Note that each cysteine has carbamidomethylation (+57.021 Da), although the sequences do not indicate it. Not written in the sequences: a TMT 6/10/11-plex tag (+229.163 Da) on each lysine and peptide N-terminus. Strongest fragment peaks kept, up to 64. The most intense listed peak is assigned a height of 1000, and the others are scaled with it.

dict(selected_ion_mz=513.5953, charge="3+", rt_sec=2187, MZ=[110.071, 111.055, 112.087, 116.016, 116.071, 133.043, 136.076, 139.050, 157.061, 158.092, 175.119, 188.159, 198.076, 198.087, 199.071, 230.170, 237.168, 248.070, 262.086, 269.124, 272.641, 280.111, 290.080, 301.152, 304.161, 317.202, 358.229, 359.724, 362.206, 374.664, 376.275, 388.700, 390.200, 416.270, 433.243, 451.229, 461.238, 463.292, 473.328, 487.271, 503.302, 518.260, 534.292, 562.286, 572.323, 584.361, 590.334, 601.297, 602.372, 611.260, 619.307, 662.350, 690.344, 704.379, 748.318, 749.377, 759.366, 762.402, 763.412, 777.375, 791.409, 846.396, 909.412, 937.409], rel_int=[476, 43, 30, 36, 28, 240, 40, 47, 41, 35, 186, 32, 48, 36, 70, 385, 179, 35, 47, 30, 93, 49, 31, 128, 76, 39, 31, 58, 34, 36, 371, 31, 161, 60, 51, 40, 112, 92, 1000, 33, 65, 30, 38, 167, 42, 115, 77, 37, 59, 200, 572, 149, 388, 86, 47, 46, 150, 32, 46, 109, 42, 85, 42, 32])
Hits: {"CATGASCEPK": 0.99}
Mods: only the fixed ones
Chemical formula: C57[13C]8H109N15[15N]2O21S2
Mass error: +0.4 ppm
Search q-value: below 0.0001
Protein match: Asperous, isoform A (aspr, Q9W5X1)
Protein positions: 400-409
Precursor neutral mass: 1537.764 Da
Stretches of unproven order: none
Fragment annotation:
m/z 133.043: C(cam) immonium
m/z 230.170: cleaved tag
m/z 237.168: y2^2
m/z 248.070: int. SC
m/z 262.086: int. CE-CO
m/z 290.080: int. CE
m/z 301.152: int. ATGA
m/z 362.206: a1
m/z 376.275: y1
m/z 390.200: b1
m/z 433.243: a2
m/z 461.238: b2
m/z 473.328: y2
m/z 534.292: a3
m/z 562.286: b3
m/z 584.361: y3-H2O
m/z 601.297: b4-H2O
m/z 602.372: y3
m/z 619.307: b4
m/z 662.350: a5
m/z 690.344: b5
m/z 749.377: a6
m/z 759.366: b6-H2O
m/z 762.402: y4
m/z 777.375: b6
m/z 909.412: a7
m/z 937.409: b7

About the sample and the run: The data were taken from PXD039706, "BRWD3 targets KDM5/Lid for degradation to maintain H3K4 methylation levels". Organism(s): Drosophila melanogaster. Proteolytic enzyme: trypsin. Note that the data were acquired on Orbitrap Fusion with HCD fragmentation.